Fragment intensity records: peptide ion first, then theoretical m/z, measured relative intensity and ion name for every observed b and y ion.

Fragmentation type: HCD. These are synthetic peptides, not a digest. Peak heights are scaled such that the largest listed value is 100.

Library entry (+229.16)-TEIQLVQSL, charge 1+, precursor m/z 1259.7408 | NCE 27
1128.646;24 b8
1041.614;52 b7
913.556;100 b6
814.487;71 b5
701.403;46 b4
687.404;2 y6
573.345;24 b3
460.260;15 b2
347.193;1 y3
331.218;4 b1

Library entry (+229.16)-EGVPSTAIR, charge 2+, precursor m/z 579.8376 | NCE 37
984.556;23 b8
871.472;57 b7
800.462;67 y8
743.441;6 y7
699.387;13 b5
644.373;55 y6
612.355;2 b4
547.320;4 y5
515.303;97 b3
460.288;4 y4
416.234;35 b2
359.213;26 b1
288.203;4 y2
175.119;100 y1

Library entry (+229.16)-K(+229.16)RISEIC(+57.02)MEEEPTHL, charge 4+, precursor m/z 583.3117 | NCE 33
985.430;7 y8
932.489;22 b11++
867.968;21 b10++
854.389;14 y7
803.446;31 b9++
738.925;25 b8++
673.405;51 b7++
621.995;25 b11+++
596.304;10 y5
593.390;28 b6++
578.981;33 b10+++
536.848;38 b5++
535.967;53 b9+++
492.953;14 b8+++
467.261;56 y4
449.272;100 b7+++
395.929;12 b6+++
372.268;2 b2++
370.208;9 y3
358.234;25 b5+++
294.218;9 b1++
269.161;63 y2
234.134;7 y4++
132.102;8 y1

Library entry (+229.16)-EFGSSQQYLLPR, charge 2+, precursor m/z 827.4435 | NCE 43
1295.674;14 y11
1269.631;2 b9
1156.547;12 b8
1148.606;10 y10
1091.584;3 y9
1004.552;5 y8
993.484;49 b7
917.520;4 y7
865.425;49 b6
789.462;7 y6
737.367;34 b5
661.403;12 y5
650.335;53 b4
563.303;37 b3
506.281;31 b2
498.340;14 y4
385.256;19 y3
359.213;100 b1
272.172;83 y2
175.119;55 y1

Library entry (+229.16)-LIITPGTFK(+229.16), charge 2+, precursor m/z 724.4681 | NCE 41
1105.682;6 y8
992.598;10 y7
925.592;2 b7
879.514;22 y6
824.544;2 b6
778.466;85 y5
681.413;11 y4
670.470;23 b4
624.392;9 y3
569.422;42 b3
523.344;18 y2
456.338;81 b2
376.276;27 y1
343.254;100 b1

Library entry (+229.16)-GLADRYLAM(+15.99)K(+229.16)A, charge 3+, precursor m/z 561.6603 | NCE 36
778.469;11 y5
665.385;20 y4
594.348;15 y3
586.340;100 b4
549.321;24 y7++
545.316;17 b8++
509.798;13 b7++
471.313;26 b3
453.256;13 b6++
447.313;50 y2
400.276;20 b2
371.724;72 b5++
287.192;13 b1

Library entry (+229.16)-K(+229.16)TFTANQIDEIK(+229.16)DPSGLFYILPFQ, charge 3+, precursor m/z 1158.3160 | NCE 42
1719.968;2 b11
1606.884;5 b10
1477.842;11 b9
1428.791;2 b19++
1362.815;6 b8
1347.260;6 b18++
1273.725;13 b17++
1249.730;12 b7
1217.183;12 b16++
1188.672;5 b15++
1184.635;7 y10
1121.672;17 b6
1097.603;16 y9
1096.630;72 b13++
1039.117;14 b12++
1007.629;10 b5
936.592;13 b4
860.488;4 b11++
835.544;14 b3
803.946;26 b10++
739.424;41 b9++
688.476;13 b2
681.911;14 b8++
625.369;75 b7++
587.428;38 b1
561.340;37 b6++
468.800;18 b4++
418.276;8 b3++
391.198;85 y3
344.742;3 b2++
294.145;100 y2
147.076;76 y1

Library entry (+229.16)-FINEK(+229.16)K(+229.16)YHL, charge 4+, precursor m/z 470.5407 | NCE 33
789.482;1 y4
751.958;1 y8++
733.408;2 b4
695.416;2 y7++
638.395;2 y6++
604.366;4 b3
583.354;23 b8+++
573.874;2 y5++
545.837;5 b5++
537.667;100 b7+++
501.641;1 y8+++
490.323;7 b2
483.313;58 b6+++
432.224;3 y3
395.245;1 y4++
382.918;2 y5+++
377.239;7 b1
269.161;16 y2
132.102;3 y1

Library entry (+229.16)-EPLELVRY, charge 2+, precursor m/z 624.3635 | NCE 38
910.545;12 b6
889.514;63 y7
811.476;38 b5
792.461;3 y6
698.392;68 b4
679.377;5 y5
569.350;16 b3
550.335;24 y4
533.827;22 b7++
456.266;7 b2
445.261;2 y7++
437.251;4 y3
359.213;100 b1
340.192;14 y5++
338.182;6 y2
182.081;5 y1

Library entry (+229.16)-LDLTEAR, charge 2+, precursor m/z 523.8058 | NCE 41
801.456;28 b5
704.357;15 y6
672.413;33 b4
589.330;55 y5
571.365;32 b3
476.246;6 y4
458.281;87 b2
375.199;4 y3
343.254;18 b1
246.156;100 y2
175.119;71 y1